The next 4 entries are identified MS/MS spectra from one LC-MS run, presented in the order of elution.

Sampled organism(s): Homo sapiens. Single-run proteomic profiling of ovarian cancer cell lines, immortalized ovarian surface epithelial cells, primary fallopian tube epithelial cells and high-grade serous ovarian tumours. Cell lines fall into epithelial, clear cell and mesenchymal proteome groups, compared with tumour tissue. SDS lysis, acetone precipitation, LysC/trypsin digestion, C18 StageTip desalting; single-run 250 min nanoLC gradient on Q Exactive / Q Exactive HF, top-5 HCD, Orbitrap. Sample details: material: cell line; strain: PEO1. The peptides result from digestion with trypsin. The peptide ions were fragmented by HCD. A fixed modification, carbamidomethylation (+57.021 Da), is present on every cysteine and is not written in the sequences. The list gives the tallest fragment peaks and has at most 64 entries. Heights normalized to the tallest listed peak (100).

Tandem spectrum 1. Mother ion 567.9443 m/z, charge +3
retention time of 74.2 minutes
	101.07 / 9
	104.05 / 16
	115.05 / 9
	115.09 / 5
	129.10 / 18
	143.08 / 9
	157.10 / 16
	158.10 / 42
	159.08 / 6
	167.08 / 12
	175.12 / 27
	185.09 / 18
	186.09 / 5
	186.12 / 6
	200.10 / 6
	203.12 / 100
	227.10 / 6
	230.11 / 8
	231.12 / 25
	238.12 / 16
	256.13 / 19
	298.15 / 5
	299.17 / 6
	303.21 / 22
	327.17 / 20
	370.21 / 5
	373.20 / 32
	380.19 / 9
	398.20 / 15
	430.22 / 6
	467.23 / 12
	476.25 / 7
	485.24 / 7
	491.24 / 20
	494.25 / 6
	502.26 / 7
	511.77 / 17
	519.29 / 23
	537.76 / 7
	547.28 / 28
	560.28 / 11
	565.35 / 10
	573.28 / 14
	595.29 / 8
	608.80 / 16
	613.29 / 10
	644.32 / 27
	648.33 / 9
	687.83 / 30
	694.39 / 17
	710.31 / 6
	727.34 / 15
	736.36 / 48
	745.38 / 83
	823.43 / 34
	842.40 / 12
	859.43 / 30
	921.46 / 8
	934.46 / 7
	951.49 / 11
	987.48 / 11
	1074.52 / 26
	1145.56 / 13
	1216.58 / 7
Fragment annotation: 175.12 y1 +R, 303.21 y2 +K, 519.29 y4 +SE, 648.33 y5 +E, 745.38 y6 +P, 373.20 y6(2+), 859.43 y7 +N, 430.22 y7(2+), 987.48 y8 +Q, 494.25 y8(2+), 1074.52 y9 +S, 537.76 y9(2+), 1145.56 y10 +A, 573.28 y10(2+), 1216.58 y11 +A, 608.80 y11(2+), 644.32 y12(2+) +A, 687.83 y13(2+) +S, 736.36 y14(2+) +P, 491.24 y14(3+), 231.12 b2 +MV, 502.26 y4-NH3, 842.40 y7-NH3, 485.24 y8-H2O(2+), 203.12 a2, 115.09 internal AA-CO, 143.08 internal AA, 157.10 internal PS-CO, 159.08 internal SA, 167.08 internal PS-H2O, 185.09 internal PS, 227.10 internal PE, 230.11 internal SAA, 238.12 internal PSA-H2O, 256.13 internal PSA, 327.17 internal PSAA, 398.20 internal PSAAA, 101.07 Q immonium, 104.05 M immonium
First choice: MVPSAAASQNPESEKR [99%]
PTMs: none | Mass error: -2.4 ppm | Backbone bonds with an ion: 13 of 15 | Organism: Homo sapiens

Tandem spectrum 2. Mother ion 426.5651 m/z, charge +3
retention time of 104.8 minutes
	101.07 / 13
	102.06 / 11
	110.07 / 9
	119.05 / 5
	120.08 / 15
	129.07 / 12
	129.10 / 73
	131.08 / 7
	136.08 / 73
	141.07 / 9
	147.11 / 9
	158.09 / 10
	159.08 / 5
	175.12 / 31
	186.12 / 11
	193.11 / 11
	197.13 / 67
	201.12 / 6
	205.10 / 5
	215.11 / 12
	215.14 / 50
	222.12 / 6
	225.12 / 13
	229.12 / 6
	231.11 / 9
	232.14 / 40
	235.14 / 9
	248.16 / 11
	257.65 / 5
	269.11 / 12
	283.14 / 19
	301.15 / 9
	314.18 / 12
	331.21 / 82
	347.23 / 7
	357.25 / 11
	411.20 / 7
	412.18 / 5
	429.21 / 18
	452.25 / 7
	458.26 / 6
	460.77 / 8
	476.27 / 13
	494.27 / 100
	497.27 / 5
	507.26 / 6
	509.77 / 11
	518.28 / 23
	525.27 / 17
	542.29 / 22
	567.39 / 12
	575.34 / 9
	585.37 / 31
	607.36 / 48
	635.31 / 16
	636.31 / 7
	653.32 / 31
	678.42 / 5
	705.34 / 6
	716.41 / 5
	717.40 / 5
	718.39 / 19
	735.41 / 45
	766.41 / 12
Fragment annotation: 175.12 y1 +R, 232.14 y2 +G, 331.21 y3 +V, 494.27 y4 +Y, 607.36 y5 +I, 735.41 y6 +Q, 460.77 y8(2+) +GK, 518.28 y9(2+) +N(+0.98), 158.09 y1-NH3, 215.11 y2-NH3, 314.18 y3-NH3, 718.39 y6-NH3, 452.25 y8-NH3(2+), 509.77 y9-NH3(2+), 225.12 b2-H2O, 525.27 b5-H2O, 653.32 b6-H2O, 766.41 b7-H2O, 102.06 a1, 215.14 a2, 186.12 internal GK, 201.12 internal LN(+0.98)-CO, 229.12 internal LN(+0.98), 301.15 internal N(+0.98)GK, 429.21 internal N(+0.98)GKQ, 101.07 Q immonium, 136.08 Y immonium
First choice: ELN(+0.98)GKQIYVGR [99%]
PTMs: deamidation on N3 | Mass error: -3.2 ppm | Backbone bonds with an ion: 8 of 10

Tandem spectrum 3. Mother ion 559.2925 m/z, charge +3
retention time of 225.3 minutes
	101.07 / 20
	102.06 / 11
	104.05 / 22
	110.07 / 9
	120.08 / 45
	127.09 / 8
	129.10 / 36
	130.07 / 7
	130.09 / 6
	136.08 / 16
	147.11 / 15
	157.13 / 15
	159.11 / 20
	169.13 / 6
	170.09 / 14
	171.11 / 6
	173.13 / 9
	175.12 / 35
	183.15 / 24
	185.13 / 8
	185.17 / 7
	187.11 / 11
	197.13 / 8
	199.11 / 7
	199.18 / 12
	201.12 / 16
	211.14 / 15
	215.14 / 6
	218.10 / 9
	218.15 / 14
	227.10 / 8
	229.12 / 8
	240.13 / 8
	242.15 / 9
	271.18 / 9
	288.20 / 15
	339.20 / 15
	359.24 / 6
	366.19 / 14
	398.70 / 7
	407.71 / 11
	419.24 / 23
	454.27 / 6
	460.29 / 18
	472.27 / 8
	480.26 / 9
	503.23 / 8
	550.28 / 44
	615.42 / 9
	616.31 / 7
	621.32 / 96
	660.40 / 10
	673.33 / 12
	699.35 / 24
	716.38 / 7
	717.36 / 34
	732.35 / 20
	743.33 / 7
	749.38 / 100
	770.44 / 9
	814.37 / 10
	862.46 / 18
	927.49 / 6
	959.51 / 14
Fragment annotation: 175.12 y1 +R, 288.20 y2 +L, 419.24 y3 +M, 550.28 y4 +M, 621.32 y5 +A, 749.38 y6 +Q, 862.46 y7 +L, 959.51 y8 +P, 480.26 y8(2+), 503.23 b4, 616.31 b5 +L, 717.36 b6 +T, 407.71 b7(2+) +P, 927.49 b8 +L, 271.18 y2-NH3, 732.35 y6-NH3, 699.35 b6-H2O, 398.70 b7-H2O(2+), 218.10 a2, 171.11 internal TP-CO, 183.15 internal PL-CO, 197.13 internal LT-H2O, 199.11 internal TP, 211.14 internal PL, 215.14 internal LT, 242.15 internal LQ, 339.20 internal PLQ, 101.07 Q immonium, 102.06 E immonium, 104.05 M immonium
First choice: NMKELTPLQAMMLR [99%]
PTMs: none | Mass error: -3.7 ppm | Backbone bonds with an ion: 10 of 13 | Organism: Homo sapiens

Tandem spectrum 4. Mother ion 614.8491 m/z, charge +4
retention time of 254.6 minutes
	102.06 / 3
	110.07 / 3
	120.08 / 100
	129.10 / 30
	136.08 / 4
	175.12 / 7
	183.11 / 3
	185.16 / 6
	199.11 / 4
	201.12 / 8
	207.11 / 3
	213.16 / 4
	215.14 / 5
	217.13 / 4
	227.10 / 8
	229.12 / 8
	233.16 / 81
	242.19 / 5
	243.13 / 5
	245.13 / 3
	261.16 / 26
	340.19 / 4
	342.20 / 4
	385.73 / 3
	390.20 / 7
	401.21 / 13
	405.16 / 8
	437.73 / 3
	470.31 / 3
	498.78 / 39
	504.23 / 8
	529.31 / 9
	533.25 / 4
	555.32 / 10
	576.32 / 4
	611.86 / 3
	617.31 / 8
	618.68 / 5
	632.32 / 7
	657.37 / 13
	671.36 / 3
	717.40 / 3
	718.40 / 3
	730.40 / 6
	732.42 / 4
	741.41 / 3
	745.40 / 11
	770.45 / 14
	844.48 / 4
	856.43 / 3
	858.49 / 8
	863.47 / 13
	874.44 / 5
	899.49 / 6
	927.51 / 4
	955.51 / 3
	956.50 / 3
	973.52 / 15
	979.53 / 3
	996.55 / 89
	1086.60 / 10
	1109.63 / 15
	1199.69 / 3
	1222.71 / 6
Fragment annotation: 175.12 y1 +R, 401.21 y3 +PE, 529.31 y4 +K, 657.37 y5 +Q, 770.45 y6 +I, 385.73 y6(2+), 899.49 y7 +E, 996.55 y8 +P, 498.78 y8(2+), 1109.63 y9 +L, 555.32 y9(2+), 1222.71 y10 +I, 611.86 y10(2+), 741.41 y12(2+) +CV, 863.47 y14(2+) +PF, 927.51 y15(2+) +K, 618.68 y15(3+), 732.42 y18(3+) +EVI, 261.16 b2 +FL, 390.20 b3 +E, 979.53 y8-NH3, 233.16 a2, 185.16 internal VI-CO, 199.11 internal PE-CO, 201.12 internal EV-CO, 213.16 internal VI, 215.14 internal LE-CO, 217.13 internal PF-CO, 227.10 internal PE, 229.12 internal EV, 242.19 internal IK, 243.13 internal LE, 245.13 internal PF, 340.19 internal LPE, 342.20 internal LEV, 405.16 internal PFC, 504.23 internal PFCV, 533.25 internal KPFC, 617.31 internal PFCVI, 730.40 internal PFCVIL, 102.06 E immonium, 120.08 F immonium
First choice: FLEVIKPFCVILPEIQKPER as its M+1 isotope [90%]
PTMs: only the fixed ones | Backbone bonds with an ion: 14 of 19 | Organism: Homo sapiens